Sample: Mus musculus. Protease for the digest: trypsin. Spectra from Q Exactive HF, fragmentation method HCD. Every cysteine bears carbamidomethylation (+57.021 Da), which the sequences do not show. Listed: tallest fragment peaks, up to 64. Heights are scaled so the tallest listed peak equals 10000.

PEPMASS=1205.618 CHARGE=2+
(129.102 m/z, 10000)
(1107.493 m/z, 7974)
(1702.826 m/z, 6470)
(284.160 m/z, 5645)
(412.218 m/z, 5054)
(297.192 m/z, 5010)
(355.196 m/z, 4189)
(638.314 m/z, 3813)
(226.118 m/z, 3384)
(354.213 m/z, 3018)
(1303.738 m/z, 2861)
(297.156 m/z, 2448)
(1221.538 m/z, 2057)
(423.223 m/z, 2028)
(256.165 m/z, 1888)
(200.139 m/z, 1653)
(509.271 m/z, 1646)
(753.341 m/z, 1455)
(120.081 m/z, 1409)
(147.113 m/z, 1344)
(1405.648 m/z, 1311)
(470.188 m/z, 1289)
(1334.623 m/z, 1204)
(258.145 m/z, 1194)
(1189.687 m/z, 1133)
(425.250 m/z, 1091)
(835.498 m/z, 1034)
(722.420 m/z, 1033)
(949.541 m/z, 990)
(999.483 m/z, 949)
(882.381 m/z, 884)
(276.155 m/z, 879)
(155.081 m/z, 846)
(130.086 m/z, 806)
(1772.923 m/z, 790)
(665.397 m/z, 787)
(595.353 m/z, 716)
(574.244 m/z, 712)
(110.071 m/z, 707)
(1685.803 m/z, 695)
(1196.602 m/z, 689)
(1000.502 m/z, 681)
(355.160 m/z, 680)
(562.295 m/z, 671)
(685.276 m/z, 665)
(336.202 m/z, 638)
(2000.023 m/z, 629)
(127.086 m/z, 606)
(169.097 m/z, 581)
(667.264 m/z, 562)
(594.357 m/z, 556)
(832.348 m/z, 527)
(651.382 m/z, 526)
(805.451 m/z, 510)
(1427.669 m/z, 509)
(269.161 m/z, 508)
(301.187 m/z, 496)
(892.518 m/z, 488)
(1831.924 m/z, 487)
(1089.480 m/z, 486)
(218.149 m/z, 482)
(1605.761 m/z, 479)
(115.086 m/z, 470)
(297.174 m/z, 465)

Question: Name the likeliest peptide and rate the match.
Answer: [+42.0106]-AGLAGPAKPSLALNPQEDSQFEK
Estimated confidence: 0.99

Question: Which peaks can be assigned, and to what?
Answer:
m/z 147.113: y1
m/z 276.155: y2
m/z 423.223: y3
m/z 638.314: y5
m/z 753.341: y6
m/z 882.381: y7
m/z 1107.493: y9
m/z 1221.538: y10
m/z 1334.623: y11
m/z 1405.648: y12
m/z 1605.761: y14
m/z 1702.826: y15
m/z 284.160: b3
m/z 355.196: b4
m/z 412.218: b5
m/z 509.271: b6
m/z 805.451: b9
m/z 1189.687: b13
m/z 595.353: b13++
m/z 1303.738: b14
m/z 1772.923: b18
m/z 129.102: y1-H2O
m/z 130.086: y1-NH3
m/z 258.145: y2-H2O
m/z 1089.480: y9-H2O
m/z 1685.803: y15-NH3
m/z 562.295: b7-H2O
m/z 256.165: a3
m/z 1196.602: prec-H2O++
m/z 127.086: internal-GP-CO
m/z 155.081: internal-GP
m/z 169.097: internal-PA
m/z 200.139: internal-AK
m/z 226.118: internal-PQ
m/z 297.156: internal-AGPA
m/z 297.192: internal-PAK
m/z 354.213: internal-GPAK
m/z 355.160: internal-PQE
m/z 470.188: internal-PQED
m/z 594.357: internal-PAKPSL
m/z 685.276: internal-PQEDSQ
m/z 120.081: F immonium

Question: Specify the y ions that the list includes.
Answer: y1, y2, y3, y5, y6, y7, y9, y10, y11, y12, y14 and y15.

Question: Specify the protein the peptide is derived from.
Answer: MKI67 FHA domain-interacting nucleolar phosphoprotein (Nifk, Q91VE6), residues 2 to 24.

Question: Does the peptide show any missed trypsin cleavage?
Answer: Missed sites: 0.

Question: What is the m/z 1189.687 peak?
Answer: m/z 1189.687 represents b13, namely the first 13 residues (AGLAGPAKPSLAL), charge 1+.